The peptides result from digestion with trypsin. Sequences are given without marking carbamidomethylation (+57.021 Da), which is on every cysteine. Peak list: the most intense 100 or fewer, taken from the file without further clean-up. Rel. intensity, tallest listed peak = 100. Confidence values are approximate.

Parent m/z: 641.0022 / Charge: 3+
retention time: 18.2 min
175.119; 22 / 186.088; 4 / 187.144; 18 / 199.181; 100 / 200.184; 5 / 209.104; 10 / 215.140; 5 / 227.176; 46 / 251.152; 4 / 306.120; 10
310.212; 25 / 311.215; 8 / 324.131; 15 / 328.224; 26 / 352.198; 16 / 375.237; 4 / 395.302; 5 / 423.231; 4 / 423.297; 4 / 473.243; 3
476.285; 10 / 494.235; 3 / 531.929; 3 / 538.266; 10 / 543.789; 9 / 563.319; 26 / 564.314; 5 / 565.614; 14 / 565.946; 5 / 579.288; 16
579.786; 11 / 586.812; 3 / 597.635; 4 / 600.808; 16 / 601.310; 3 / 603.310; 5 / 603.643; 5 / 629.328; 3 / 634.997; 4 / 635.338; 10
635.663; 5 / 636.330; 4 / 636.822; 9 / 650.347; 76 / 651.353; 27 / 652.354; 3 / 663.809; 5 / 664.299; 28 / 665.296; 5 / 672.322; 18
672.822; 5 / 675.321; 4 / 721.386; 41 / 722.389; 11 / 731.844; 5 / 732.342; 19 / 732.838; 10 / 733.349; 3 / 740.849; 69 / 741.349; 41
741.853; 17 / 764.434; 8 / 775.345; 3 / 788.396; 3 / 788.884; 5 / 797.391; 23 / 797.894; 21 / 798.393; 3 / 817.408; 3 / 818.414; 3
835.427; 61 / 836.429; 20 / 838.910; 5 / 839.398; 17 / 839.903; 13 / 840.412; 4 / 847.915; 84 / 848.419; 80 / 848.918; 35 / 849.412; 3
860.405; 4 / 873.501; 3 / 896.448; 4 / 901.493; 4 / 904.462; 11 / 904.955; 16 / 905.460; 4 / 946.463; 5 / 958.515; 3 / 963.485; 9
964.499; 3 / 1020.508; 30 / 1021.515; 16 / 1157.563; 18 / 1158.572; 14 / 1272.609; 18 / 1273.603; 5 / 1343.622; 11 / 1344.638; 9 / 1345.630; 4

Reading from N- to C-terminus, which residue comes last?
It is arginine (R).

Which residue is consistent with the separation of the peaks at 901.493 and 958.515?
They sit 57.022 apart, and that matches glycine (G) (residue mass 57.021).

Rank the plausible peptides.
1. ILTLHADHGQNASSTTVR, near certain, 99%

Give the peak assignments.
199.181 is a(2)+, 847.915 is y(16)++, 848.419 is y(16)++ M+1, 650.347 is y(6)+, 740.849 is y(14)++, 835.427 is y(8)+, 227.176 is b(2)+, 741.349 is y(14)++ M+1, 721.386 is y(7)+, 848.918 is y(16)++ M+2, 1020.508 is y(10)+, 651.353 is y(6)+ M+1, 563.319 is y(5)+, 328.224 is b(3)+, 310.212 is b(3)-H2O+, 797.391 is y(15)++, 175.119 is y(1)+, 797.894 is y(15)++ M+1, 836.429 is y(8)+ M+1, 732.342 is y(14)-NH3++, 1157.563 is y(11)+, 1272.609 is y(12)+, 672.322 is y(13)++, 187.144 is internal LT-CO, 741.853 is y(14)++ M+2, 839.398 is y(16)-NH3++, 352.198 is internal TLH, 1021.515 is y(10)+ M+1, 600.808 is b(11)++, 579.288 is y(11)++, 324.131 is internal HAD, 1158.572 is y(11)+ M+1, 565.614 is y(16)+++, 839.903 is y(16)-NH3++ M+1, 579.786 is y(11)++ M+1, 1343.622 is y(13)+, 722.389 is y(7)+ M+1, 904.462 is y(17)++, 209.104 is internal HA, 476.285 is y(4)+, 732.838 is y(14)-NH3++ M+1, 963.485 is y(9)+, 543.789 is b(10)++, 764.434 is b(7)+, 311.215 is b(3)-H2O+ M+1, 200.184 is a(2)+ M+1, 215.140 is internal LT, 663.809 is y(13)-NH3++, 565.946 is y(16)+++ M+1, 1273.603 is y(12)+ M+1, 672.822 is y(13)++ M+1, 603.310 is y(17)+++, 788.884 is y(15)-NH3++, 946.463 is y(9)-NH3+, 838.910 is y(16)-H2O++, 731.844 is y(14)-H2O++, 603.643 is y(17)+++ M+1, 634.997 is parent-H2O+++, 901.493 is b(8)+, 423.297 is b(4)-H2O+, 840.412 is y(16)-NH3++ M+2, 636.330 is b(12)++, 251.152 is internal LH, 186.088 is internal GQ, 375.237 is y(3)+, 788.396 is y(15)-H2O++, 849.412 is y(16)++ M+3, 473.243 is y(9)-H2O++, 798.393 is y(15)++ M+2, 531.929 is y(15)+++, 601.310 is b(11)++ M+1, 818.414 is y(8)-H2O+ M+1, 958.515 is b(9)+, 652.354 is y(6)+ M+2, 873.501 is a(8)+, 817.408 is y(8)-H2O+